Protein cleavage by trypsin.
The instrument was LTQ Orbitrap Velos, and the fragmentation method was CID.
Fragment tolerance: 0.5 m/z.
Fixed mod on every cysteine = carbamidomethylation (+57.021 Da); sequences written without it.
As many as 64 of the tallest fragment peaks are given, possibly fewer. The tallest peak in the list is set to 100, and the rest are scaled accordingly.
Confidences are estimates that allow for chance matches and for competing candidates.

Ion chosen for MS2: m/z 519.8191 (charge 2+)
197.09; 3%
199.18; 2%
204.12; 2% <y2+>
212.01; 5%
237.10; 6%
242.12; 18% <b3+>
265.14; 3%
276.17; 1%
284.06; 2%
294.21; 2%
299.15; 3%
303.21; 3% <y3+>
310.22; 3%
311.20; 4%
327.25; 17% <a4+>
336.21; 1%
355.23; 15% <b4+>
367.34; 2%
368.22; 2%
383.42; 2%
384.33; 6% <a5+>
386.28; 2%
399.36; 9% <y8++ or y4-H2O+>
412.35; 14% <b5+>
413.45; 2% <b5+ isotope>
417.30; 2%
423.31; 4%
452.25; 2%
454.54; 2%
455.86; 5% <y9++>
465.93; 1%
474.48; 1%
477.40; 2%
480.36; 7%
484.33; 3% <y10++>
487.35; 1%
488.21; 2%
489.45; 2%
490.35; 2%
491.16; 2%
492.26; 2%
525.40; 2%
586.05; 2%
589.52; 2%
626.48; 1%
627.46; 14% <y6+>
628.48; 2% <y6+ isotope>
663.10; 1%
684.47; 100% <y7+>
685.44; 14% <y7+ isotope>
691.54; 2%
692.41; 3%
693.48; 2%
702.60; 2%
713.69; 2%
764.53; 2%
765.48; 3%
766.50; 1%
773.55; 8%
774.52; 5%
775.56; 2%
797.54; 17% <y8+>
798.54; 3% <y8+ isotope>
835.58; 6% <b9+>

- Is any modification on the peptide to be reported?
  No, there is none to report.

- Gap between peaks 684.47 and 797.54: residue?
  The separation is 113.07, consistent with leucine or isoleucine (L/I) at residue mass 113.08.

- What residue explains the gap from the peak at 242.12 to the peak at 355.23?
  With a residue mass of 113.08, leucine or isoleucine (L/I) matches the gap of 113.11.

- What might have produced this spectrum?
  AGLIGLPNVGK
Confidence: near certain

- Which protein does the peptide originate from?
  Ribosome-binding ATPase YchF (gtp1, Q600Z9, Mesomycoplasma hyopneumoniae), residues 5 to 15.

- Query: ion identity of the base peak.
  The ion observed at m/z 684.47 is y7+. It represents the last 7 residues (GLPNVGK), charge 1+.

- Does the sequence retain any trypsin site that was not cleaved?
  Count: 0.

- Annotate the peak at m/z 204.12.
  The m/z 204.12 peak is y2+, meaning the last 2 residues (GK), charge 1+.